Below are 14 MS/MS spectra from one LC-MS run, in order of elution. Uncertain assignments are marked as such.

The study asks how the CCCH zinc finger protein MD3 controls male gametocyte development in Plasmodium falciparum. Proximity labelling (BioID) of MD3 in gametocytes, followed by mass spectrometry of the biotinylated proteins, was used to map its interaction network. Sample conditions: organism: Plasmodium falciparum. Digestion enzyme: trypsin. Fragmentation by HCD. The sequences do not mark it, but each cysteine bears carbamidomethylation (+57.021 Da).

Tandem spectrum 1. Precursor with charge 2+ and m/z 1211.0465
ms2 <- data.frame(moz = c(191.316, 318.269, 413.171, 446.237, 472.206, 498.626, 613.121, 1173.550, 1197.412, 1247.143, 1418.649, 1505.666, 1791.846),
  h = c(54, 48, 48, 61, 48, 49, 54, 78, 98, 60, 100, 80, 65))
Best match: GASAQSGASAQSGTSGPSGPSGTSPSSR
Estimated confidence: 60%
Other contenders: other 40%
Ion assignments: {"1418.649": "y16", "1505.666": "y17", "1173.550": "y13", "446.237": "y4"}

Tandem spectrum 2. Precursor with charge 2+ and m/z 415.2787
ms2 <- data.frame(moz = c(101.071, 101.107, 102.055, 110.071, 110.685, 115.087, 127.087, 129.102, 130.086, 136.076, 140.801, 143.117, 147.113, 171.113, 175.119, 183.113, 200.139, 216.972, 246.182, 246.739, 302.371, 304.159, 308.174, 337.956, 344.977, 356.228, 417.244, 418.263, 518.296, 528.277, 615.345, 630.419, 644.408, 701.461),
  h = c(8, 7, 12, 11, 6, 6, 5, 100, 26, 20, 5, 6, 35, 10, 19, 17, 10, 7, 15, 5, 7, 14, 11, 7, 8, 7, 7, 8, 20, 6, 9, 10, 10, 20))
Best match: KAIVTAVK
Estimated confidence: 99%
Ion assignments: {"129.102": "y1-H2O", "147.113": "y1", "130.086": "y1-NH3", "701.461": "y7", "183.113": "b2-NH3", "246.182": "y2", "200.139": "b2", "630.419": "y6", "418.263": "y4", "101.107": "a1"}

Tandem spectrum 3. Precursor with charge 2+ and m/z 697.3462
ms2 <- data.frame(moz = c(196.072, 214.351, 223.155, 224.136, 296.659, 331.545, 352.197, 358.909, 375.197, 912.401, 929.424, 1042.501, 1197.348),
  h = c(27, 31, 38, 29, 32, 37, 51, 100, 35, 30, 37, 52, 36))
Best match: ITHINNYYNNK
Estimated confidence: 90%
Ion assignments: {"1042.501": "y8", "352.197": "b3", "929.424": "y7", "375.197": "y3", "912.401": "y7-NH3"}

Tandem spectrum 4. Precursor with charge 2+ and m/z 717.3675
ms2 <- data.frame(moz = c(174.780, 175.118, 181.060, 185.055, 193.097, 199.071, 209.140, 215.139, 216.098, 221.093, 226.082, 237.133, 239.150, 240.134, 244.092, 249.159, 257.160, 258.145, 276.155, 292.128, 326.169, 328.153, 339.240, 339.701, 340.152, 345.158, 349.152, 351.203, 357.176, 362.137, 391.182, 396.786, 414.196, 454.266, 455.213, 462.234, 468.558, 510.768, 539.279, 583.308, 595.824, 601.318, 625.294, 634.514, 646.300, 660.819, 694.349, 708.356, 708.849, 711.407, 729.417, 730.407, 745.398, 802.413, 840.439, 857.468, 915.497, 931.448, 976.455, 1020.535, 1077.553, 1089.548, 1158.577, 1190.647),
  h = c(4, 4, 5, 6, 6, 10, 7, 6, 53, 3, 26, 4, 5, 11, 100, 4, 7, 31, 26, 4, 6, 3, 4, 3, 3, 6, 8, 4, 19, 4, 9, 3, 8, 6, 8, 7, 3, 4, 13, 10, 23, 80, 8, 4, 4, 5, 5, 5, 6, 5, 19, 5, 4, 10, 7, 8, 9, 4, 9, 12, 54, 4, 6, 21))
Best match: NEIGYQKPLDEK
Estimated confidence: 99%
Ion assignments: {"244.092": "b2", "601.318": "y5", "1077.553": "y9", "216.098": "a2", "258.145": "y2-H2O", "276.155": "y2", "226.082": "b2-H2O", "595.824": "y10(2+)", "1190.647": "y10", "357.176": "b3", "729.417": "y6", "539.279": "y9(2+)", "1020.535": "y8", "583.308": "y5-H2O", "391.182": "y3", "455.213": "int(PLDE)", "414.196": "b4", "349.152": "int(GYQ)", "857.468": "y7", "257.160": "int(QK)", "840.439": "y7-NH3", "462.234": "int(IGYQ)", "326.169": "int(PLD)", "708.849": "prec-NH3(2+)", "454.266": "int(KPLD)", "193.097": "int(GY-CO)", "1158.577": "b10", "711.407": "y6-H2O", "708.356": "prec-H2O(2+)", "292.128": "int(YQ)", "339.240": "int(KPL)", "510.768": "y8(2+)", "340.152": "b3-NH3", "221.093": "int(GY)"}

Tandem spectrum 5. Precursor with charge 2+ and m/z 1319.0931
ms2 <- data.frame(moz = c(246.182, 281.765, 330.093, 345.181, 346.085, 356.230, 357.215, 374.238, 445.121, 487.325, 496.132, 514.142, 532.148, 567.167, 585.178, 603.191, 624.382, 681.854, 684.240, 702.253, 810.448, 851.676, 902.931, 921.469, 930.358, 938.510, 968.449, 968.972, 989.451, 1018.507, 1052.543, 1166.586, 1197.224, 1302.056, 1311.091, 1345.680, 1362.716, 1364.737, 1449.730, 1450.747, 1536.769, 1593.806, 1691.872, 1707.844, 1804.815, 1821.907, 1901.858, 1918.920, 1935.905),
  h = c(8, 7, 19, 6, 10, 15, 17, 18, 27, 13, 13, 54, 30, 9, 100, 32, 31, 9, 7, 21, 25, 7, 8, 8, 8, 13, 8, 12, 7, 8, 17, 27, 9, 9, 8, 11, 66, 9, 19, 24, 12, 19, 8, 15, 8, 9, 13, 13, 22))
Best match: (+42.01)-GDDDSAVNNNGSSPVNNQGEHIQVK
Estimated confidence: 99%
Ion assignments: {"585.178": "b6-H2O", "1362.716": "y12", "514.142": "b5-H2O", "603.191": "b6", "624.382": "y5", "532.148": "b5", "445.121": "b4", "1166.586": "y10", "810.448": "y7", "1935.905": "y18", "702.253": "b7", "330.093": "b3", "1449.730": "y13", "1593.806": "y15", "374.238": "y3", "357.215": "y3-NH3", "1052.543": "y9", "1707.844": "y16", "356.230": "y3-H2O", "1918.920": "y18-NH3", "487.325": "y4", "938.510": "y8", "1536.769": "y14", "1345.680": "y12-NH3", "346.085": "int(DDD)", "681.854": "y12(2+)", "1821.907": "y17", "968.449": "y18(2+)", "921.469": "y8-NH3", "246.182": "y2", "930.358": "b9", "902.931": "y17-NH3(2+)", "684.240": "b7-H2O"}

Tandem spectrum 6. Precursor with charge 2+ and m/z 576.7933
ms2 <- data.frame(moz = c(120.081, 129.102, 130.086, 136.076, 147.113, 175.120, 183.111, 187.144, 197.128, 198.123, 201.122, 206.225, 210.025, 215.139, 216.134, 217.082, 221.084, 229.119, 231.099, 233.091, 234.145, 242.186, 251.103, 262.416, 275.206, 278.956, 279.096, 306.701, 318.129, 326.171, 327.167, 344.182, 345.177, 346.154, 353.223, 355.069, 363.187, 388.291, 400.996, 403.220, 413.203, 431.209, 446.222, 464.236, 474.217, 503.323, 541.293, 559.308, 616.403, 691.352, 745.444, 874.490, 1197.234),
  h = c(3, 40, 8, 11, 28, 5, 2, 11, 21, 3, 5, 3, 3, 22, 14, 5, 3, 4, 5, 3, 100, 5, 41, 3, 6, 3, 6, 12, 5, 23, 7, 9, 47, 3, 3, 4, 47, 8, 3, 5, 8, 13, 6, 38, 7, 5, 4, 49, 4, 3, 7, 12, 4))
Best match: DYEELDLKK
Estimated confidence: 99%
Ion assignments: {"251.103": "a2", "129.102": "y1-H2O", "147.113": "y1", "874.490": "y7", "136.076": "imm Y", "130.086": "y1-NH3", "388.291": "y3", "745.444": "y6", "275.206": "y2", "279.096": "b2", "503.323": "y4", "616.403": "y5"}

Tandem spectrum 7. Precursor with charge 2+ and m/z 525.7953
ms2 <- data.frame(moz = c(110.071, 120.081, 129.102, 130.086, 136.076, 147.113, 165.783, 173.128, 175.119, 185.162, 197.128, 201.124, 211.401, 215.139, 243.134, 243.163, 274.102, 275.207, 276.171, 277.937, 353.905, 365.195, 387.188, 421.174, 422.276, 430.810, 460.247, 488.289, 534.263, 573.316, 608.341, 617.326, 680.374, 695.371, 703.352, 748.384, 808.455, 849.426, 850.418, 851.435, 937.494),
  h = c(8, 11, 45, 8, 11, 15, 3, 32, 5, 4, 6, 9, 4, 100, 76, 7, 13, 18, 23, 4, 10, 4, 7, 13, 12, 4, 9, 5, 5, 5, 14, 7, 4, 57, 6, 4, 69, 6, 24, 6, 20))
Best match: LEISGEFKK
Estimated confidence: 99%
Ion assignments: {"215.139": "a2", "243.134": "b2", "808.455": "y7", "695.371": "y6", "129.102": "y1-H2O", "173.128": "int(IS-CO)", "276.171": "int(FK)", "937.494": "y8", "275.207": "y2", "147.113": "y1", "608.341": "y5", "274.102": "int(SGE)", "421.174": "int(SGEF)", "422.276": "y3", "120.081": "imm F", "460.247": "y8-H2O(2+)", "201.124": "int(IS)", "130.086": "y1-NH3", "387.188": "int(EISG)"}

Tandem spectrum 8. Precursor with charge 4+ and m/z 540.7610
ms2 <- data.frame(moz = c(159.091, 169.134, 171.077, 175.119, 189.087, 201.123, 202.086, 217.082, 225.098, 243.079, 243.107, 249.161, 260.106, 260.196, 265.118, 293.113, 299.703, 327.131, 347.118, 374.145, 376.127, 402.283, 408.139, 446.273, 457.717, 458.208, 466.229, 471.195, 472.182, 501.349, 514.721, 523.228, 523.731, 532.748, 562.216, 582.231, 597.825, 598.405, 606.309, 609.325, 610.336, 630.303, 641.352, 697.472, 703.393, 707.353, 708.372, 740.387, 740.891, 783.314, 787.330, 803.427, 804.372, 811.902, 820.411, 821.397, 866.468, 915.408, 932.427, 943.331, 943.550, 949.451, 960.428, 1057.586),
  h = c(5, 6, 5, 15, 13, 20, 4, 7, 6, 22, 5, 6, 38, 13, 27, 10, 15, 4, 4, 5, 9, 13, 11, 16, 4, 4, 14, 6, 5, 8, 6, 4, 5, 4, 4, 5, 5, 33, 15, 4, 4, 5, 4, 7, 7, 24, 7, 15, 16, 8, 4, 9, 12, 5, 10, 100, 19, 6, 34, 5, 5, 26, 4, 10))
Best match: YEDICPTSHNMDVPVVKR
Estimated confidence: 99%
Ion assignments: {"598.405": "y5", "265.118": "a2", "740.891": "y13(2+)+i", "740.387": "y13(2+)", "299.703": "y5(2+)", "175.119": "y1", "402.283": "y3", "408.139": "b3", "1057.586": "y9", "820.411": "y14(2+)", "293.113": "b2", "501.349": "y4", "697.472": "y6", "943.550": "y8", "597.825": "y10(2+)", "811.902": "y14-NH3(2+)", "641.352": "y11(2+)"}
Another precursor seems to contribute: MQNTCWLK (2+, m/z 540.75): b2 260.106, y2 260.196, y4 606.309, y5 707.353, y6 821.397, y7 949.451

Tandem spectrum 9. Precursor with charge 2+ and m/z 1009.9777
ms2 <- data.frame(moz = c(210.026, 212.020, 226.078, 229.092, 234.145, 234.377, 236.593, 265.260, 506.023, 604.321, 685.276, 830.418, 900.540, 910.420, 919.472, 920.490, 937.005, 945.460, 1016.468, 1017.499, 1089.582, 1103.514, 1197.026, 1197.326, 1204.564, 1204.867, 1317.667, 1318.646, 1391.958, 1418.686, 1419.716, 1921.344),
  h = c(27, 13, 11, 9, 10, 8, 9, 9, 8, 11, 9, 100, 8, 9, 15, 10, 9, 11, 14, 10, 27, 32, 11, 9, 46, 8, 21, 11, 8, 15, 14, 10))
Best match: AASNQETLTSADPEGQIMR
Estimated confidence: 90%
Ion assignments: {"830.418": "y7", "1204.564": "y11", "1103.514": "y10", "1317.667": "y12", "1418.686": "y13", "1016.468": "y9", "604.321": "y5", "945.460": "y8", "685.276": "b7-NH3"}

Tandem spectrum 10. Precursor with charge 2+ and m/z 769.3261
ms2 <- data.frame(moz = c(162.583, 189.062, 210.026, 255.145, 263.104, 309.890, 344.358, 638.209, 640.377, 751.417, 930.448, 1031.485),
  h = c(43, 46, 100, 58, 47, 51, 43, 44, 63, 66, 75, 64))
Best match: FDDETNNSSSFFK
Estimated confidence: 90%
Ion assignments: {"930.448": "y8", "1031.485": "y9", "263.104": "b2"}

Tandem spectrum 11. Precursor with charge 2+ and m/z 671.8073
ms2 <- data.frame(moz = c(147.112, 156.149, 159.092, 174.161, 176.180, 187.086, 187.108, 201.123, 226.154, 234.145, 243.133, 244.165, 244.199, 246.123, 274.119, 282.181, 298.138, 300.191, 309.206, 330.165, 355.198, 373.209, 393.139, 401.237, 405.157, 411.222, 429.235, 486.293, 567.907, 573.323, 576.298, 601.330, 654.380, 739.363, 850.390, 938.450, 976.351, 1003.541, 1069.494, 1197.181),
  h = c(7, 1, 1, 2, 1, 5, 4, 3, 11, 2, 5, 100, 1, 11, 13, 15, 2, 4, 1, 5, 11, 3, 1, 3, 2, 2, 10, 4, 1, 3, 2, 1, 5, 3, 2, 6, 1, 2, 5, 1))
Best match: SWMAQYNDLSK
Estimated confidence: 99%
Ion assignments: {"274.119": "b2", "246.123": "a2", "147.112": "y1", "938.450": "y8", "1069.494": "y9", "739.363": "y6", "576.298": "y5", "850.390": "y7-NH3", "405.157": "b3", "234.145": "y2", "393.139": "int(YND)", "159.092": "imm W"}

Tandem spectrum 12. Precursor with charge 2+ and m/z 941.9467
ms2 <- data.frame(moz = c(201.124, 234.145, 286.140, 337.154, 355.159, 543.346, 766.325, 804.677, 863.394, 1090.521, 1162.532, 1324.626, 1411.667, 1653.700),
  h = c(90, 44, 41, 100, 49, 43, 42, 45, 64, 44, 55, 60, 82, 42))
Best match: EVGSVSYANIVDDYHSK
Estimated confidence: 90%
Ion assignments: {"201.124": "a2", "1411.667": "y12", "863.394": "y7", "1324.626": "y11", "355.159": "b4-H2O", "1090.521": "y9", "234.145": "y2", "286.140": "b3"}

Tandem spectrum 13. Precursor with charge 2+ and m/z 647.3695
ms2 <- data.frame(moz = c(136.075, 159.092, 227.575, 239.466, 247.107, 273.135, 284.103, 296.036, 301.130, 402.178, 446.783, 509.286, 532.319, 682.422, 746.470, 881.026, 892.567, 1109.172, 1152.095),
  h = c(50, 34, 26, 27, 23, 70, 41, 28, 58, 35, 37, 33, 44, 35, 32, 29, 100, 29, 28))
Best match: NWTPLHIAITK
Estimated confidence: 90%
Ion assignments: {"892.567": "y8", "273.135": "a2", "301.130": "b2", "284.103": "b2-NH3", "446.783": "y8(2+)", "402.178": "b3", "682.422": "y6", "159.092": "imm W"}

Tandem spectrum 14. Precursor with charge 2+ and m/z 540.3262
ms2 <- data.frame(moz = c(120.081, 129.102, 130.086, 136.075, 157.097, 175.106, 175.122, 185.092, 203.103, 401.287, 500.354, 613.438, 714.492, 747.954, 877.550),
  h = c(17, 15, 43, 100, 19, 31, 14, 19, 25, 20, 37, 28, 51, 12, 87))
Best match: TTYTLVLLR
Estimated confidence: 99%
Ion assignments: {"136.075": "imm Y", "877.550": "y7", "714.492": "y6", "500.354": "y4", "175.106": "a2", "613.438": "y5", "203.103": "b2", "401.287": "y3", "185.092": "b2-H2O"}